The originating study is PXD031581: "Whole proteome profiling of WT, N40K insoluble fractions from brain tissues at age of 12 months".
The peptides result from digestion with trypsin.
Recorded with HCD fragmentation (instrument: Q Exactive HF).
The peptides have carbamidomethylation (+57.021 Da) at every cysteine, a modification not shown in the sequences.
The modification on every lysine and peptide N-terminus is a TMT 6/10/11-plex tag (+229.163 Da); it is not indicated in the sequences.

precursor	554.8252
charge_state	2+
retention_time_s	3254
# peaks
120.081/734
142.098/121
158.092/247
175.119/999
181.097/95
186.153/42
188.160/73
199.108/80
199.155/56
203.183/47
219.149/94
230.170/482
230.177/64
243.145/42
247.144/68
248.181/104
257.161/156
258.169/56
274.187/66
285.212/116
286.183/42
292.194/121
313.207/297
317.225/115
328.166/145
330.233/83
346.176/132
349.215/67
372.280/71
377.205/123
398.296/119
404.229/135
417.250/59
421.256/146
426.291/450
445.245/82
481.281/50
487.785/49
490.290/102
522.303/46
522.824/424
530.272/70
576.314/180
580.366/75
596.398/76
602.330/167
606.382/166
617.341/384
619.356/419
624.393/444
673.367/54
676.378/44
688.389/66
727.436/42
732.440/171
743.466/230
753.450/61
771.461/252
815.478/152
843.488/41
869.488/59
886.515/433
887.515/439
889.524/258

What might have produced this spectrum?
M[Oxidation]LPTFVR
Certainty: firm, 99%

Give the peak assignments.
- 120.081: immonium F
- 158.092: y1-NH3+
- 175.119: y1+
- 230.170: intact tag
- 257.161: y2-NH3+
- 274.187: y2+
- 328.166: internal PTF-H2O
- 346.176: internal PTF
- 377.205: b1+
- 404.229: y3-NH3+
- 421.256: y3+
- 426.291: b2-CH4SO+
- 445.245: internal PTFV
- 490.290: b2+
- 522.303: y4+
- 522.824: precursor-CH4SO++
- 602.330: y5-NH3+
- 619.356: y5+
- 624.393: b4-CH4SO+
- 688.389: b4+
- 732.440: y6+
- 771.461: b5-CH4SO+

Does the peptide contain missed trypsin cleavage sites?
Count: 0.